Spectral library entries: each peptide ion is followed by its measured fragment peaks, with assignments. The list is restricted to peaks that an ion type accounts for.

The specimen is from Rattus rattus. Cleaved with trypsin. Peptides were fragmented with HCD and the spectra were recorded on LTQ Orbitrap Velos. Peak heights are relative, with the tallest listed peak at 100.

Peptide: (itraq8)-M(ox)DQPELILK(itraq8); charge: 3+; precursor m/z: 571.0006
'101.071' '7.26' immonium Q
'305.209' '20.62' cleaved tag
'340.187' '22.39' internal PEL
'451.315' '99.85' y1
'452.245' '53.17' b1
'503.273' '61.08' b2-CH4SO
'564.398' '66.60' y2
'567.271' '58.84' b2
'631.332' '47.68' b3-CH4SO
'667.336' '13.76' a3
'677.483' '14.83' y3
'695.330' '100.00' b3
'790.568' '6.37' y4
'857.428' '31.30' b5-CH4SO
'893.432' '6.87' a5
'921.425' '40.94' b5
'970.511' '8.87' b6-CH4SO
'1006.518' '5.36' a6
'1034.510' '10.21' b6
Certainty: 99%

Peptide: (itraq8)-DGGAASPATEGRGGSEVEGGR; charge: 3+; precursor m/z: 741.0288
'102.055' '10.27' immonium E
'112.087' '22.48' immonium R-NH3
'141.102' '19.25' internal PA-CO
'157.098' '11.93' internal SP-CO
'158.093' '48.76' y1-NH3
'169.098' '15.62' internal PA
'175.119' '53.60' y1
'185.093' '8.55' internal SP
'186.087' '17.80' internal GGA
'215.114' '12.41' y2-NH3
'252.135' '13.46' internal PAT-H2O
'270.145' '13.18' internal PAT
'272.136' '19.58' y3-NH3
'289.162' '100.00' y3
'418.207' '15.75' y4
'420.238' '90.93' b1
'477.256' '8.65' b2
'517.274' '38.05' y5
'530.761' '47.26' y11 2+
'534.281' '33.68' b3
'577.324' '16.21' a4
'595.287' '8.34' y12 2+
'605.319' '50.41' b4
'676.354' '39.80' b5
'721.340' '10.43' y15-NH3 2+
'729.854' '20.42' y15 2+
'733.347' '9.01' y7
'735.399' '10.31' a6
'745.376' '22.26' b6-H2O
'763.387' '27.48' b6
'773.363' '10.30' y16 2+
'790.371' '13.56' y8
'847.393' '58.13' y9
'892.416' '11.00' y20-H2O 2+
'901.425' '60.01' y20 2+
'1043.487' '28.11' y11-NH3
'1273.582' '9.53' y13-NH3
'1441.673' '11.93' y15-NH3
Certainty: 99%

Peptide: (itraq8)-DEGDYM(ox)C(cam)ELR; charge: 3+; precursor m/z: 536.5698
'102.055' '8.24' immonium E
'133.043' '4.46' immonium C(cam)
'136.076' '100.00' immonium Y
'158.092' '5.99' y1-NH3
'175.119' '28.69' y1
'262.086' '3.65' internal C(cam)E-CO
'271.177' '5.95' y2-NH3
'288.203' '41.60' y2
'290.081' '8.24' internal C(cam)E
'305.209' '3.62' cleaved tag
'399.234' '4.82' y3-H2O
'417.245' '16.38' y3
'420.236' '77.49' b1
'521.283' '5.85' a2
'549.279' '19.64' b2
'560.247' '7.26' y4-NH3
'577.276' '73.83' y4
'606.301' '14.42' b3
'660.314' '39.79' y5-CH4SO
'703.317' '8.26' b4-H2O
'721.328' '88.13' b4
'724.311' '17.38' y5
'823.376' '16.11' y6-CH4SO
'856.396' '5.08' a5
'884.392' '14.31' b5
'887.377' '3.89' y6
'938.404' '3.24' y7-CH4SO
Certainty: 99%

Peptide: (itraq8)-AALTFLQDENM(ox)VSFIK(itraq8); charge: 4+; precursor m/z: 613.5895
'101.071' '7.35' immonium Q
'207.113' '9.15' internal SF-CO
'227.066' '5.72' internal DE-H2O
'235.108' '5.20' internal SF
'242.149' '6.58' internal LQ
'244.092' '12.33' internal QD
'245.077' '7.11' internal DE
'262.087' '11.81' internal NM(ox)
'305.208' '7.25' cleaved tag
'348.247' '4.64' a1
'359.121' '7.70' internal DEN
'376.247' '51.62' b1
'447.284' '86.51' b2
'451.316' '100.00' y1
'487.175' '6.38' internal QDEN
'506.152' '10.57' internal DENM(ox)
'532.378' '13.29' a3
'560.368' '51.79' b3
'561.363' '8.78' b3 M+1
'564.399' '51.65' y2
'643.405' '93.45' b4-H2O
'661.417' '42.63' b4
'711.469' '24.98' y3
'780.482' '15.11' y4-H2O
'790.473' '23.88' b5-H2O
'798.495' '37.00' y4
'808.484' '38.69' b5
'897.573' '12.95' y5
Certainty: 99%